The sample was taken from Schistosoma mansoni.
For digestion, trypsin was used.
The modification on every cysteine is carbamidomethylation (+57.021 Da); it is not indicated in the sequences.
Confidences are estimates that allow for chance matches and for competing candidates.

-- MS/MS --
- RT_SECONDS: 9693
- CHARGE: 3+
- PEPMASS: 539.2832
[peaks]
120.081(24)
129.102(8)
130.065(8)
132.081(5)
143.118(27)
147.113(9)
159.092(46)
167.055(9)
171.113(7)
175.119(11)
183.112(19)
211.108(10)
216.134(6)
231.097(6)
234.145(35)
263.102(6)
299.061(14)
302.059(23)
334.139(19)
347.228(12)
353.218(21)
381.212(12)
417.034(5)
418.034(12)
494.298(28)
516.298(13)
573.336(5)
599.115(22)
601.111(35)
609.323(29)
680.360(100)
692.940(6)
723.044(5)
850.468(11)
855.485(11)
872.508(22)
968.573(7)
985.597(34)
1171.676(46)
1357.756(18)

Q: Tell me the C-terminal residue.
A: Arginine (R)

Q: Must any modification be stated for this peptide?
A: No modification to report.

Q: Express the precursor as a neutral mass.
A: That works out to 1614.828 Da: (m/z − 1.00728) × 3.

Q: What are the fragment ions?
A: 159.092 (imm. W) | 175.119 (y1) | 231.097 (a2) | 516.298 (y4) | 855.485 (y7-NH3) | 872.508 (y7) | 968.573 (y8-NH3) | 985.597 (y8) | 1171.676 (y9) | 1357.756 (y10)

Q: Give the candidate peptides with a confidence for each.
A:
  EEWWLSLRPLMR (firm, 99%)

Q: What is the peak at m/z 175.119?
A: At m/z 175.119 the ion is y1, which denotes the last residue (R), charge 1+.

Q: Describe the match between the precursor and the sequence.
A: The calculated m/z equals 539.2853; accordingly, the error equals -3.9 ppm.

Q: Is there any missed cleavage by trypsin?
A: Count: 0.